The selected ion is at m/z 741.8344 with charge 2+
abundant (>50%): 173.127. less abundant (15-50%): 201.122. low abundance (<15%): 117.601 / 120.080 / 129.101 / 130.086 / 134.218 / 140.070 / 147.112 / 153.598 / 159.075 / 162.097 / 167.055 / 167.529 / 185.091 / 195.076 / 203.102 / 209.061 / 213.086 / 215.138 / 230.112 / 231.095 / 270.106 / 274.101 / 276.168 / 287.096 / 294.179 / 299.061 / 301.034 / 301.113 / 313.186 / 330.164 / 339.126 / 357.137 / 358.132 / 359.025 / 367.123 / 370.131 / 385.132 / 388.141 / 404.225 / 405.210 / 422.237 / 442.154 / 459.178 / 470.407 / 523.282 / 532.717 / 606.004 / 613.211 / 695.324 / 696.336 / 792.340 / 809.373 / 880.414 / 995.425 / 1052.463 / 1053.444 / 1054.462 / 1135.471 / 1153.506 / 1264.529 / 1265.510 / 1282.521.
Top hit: SLETGDAND[Carbamidomethyl]TQFK (moderate)
Annotated peaks: 173.127 -> a2; 201.122 -> b2; 1052.463 -> y9; 880.414 -> y7; 294.179 -> y2; 1153.506 -> y10; 809.373 -> y6; 213.086 -> ET-H2O internal; 147.112 -> y1; 523.282 -> y4; 330.164 -> b3; 159.075 -> TG internal; 129.101 -> y1-H2O; 422.237 -> y3; 405.210 -> y3-NH3; 130.086 -> y1-NH3; 203.102 -> ET-CO internal; 404.225 -> y3-H2O; 287.096 -> ND[Carbamidomethyl] internal; 231.095 -> ET internal; 274.101 -> D[Carbamidomethyl]T internal; 1264.529 -> y11-H2O; 120.080 -> imm. F; 358.132 -> AND[Carbamidomethyl] internal; 792.340 -> y6-NH3; 1265.510 -> y11-NH3; 230.112 -> TQ internal; 370.131 -> ND[Carbamidomethyl]T-H2O internal; 459.178 -> AND[Carbamidomethyl]T internal; 276.168 -> y2-H2O; 301.113 -> DAN internal; 388.141 -> ND[Carbamidomethyl]T internal

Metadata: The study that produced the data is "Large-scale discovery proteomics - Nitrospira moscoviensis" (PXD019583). The sample was prepared from Nitrospira moscoviensis. Conditions of this sample: run type: fraction series; strain: M-1; genome: NZ_CP011801.1; material: cells; medium: NOB mineral salts medium with nitrite; setting: membrane bioreactor, steady state; extract: soluble protein fraction, high pH reversed-phase fractionated; fraction: high pH fraction 1. The protease here was trypsin. Acquired on Q Exactive.